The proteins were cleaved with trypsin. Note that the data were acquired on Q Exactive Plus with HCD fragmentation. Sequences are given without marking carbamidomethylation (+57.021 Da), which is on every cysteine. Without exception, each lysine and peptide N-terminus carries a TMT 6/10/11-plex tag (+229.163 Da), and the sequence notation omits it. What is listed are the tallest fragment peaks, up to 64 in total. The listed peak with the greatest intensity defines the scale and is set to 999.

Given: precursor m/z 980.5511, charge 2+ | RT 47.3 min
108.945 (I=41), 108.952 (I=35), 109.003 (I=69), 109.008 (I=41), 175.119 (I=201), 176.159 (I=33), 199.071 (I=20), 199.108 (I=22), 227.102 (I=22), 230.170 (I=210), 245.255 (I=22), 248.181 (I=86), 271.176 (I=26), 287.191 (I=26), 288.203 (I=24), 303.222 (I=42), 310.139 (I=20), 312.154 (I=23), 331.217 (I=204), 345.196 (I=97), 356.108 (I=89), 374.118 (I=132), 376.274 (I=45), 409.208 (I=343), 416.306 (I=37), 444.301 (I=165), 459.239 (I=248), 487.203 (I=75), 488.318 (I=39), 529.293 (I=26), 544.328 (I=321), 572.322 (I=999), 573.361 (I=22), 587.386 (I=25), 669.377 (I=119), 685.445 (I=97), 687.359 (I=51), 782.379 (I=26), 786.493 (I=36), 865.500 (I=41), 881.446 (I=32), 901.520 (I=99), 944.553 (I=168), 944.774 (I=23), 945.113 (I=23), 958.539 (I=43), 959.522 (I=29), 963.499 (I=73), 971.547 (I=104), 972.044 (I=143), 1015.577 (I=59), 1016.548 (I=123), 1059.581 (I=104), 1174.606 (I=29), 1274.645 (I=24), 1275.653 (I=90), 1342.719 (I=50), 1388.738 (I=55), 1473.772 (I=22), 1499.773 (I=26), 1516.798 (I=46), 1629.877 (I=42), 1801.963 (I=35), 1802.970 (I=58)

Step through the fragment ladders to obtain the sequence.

Since the precursor at m/z 980.5511 has charge 2+, its neutral mass is 1959.088 Da.

y ladder from the C-terminus, baseline water + proton = 19.018:
y1 175.119: +156.101 = R
y2 288.203: +113.084 = L/I
y4 488.318: +200.115 = possibly L/I + S, or T + V
y5 587.386: +99.068 = V
y(n) 944.553: +357.167 = an unresolved gap
y(n) 1059.581: +115.028 = D
y(n) 1174.606: +115.025 = D
y(n) 1275.653: +101.047 = T
y(n) 1388.738: +113.085 = L/I
y(n) 1516.798: +128.060 = Q
y(n) 1629.877: +113.079 = L/I
Last y -> MH+ (whole peptide): 330.22 = T with the terminal +229.16

Stepping through the b ions from the N-terminus, beginning from a proton (1.007):
b1 331.217: +330.210 = T with the terminal +229.16
b2 444.301: +113.084 = L/I
b4 685.445: +241.144 = possibly L/I + Q
b5 786.493: +101.048 = T
b6 901.520: +115.027 = D
b7 1016.548: +115.028 = D
b(n) 1274.645: +258.097 = perhaps E + E

Across the two ladders, b 1274.645 to the complement of y 587.386: 99.07 = V

These singly charged ions give only part of the sequence: TLQLTDD(258.097 Da)VV(200.115 Da)LR. Any L could be I.

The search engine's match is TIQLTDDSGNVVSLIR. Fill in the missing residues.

258.097 = SGN (calculated 258.096)
200.115 = SL (calculated 200.116)
Whole peptide: calculated 1959.084 Da, measured 1959.088.

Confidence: confident, 99%
Assigned peaks:
y1 175.119
whole tag 230.170
y2-NH3 271.176
y2 288.203
a1 303.222
b1 331.217
a2 416.306
b2 444.301
y4 488.318
y5 587.386
b4 685.445
b5 786.493
b6 901.520
y9 944.553
p-H2O²⁺ 971.547
p-NH3²⁺ 972.044
b7 1016.548
y10 1059.581
y11 1174.606
b10 1274.645
y12 1275.653
y13 1388.738
y14-NH3 1499.773
y14 1516.798
y15 1629.877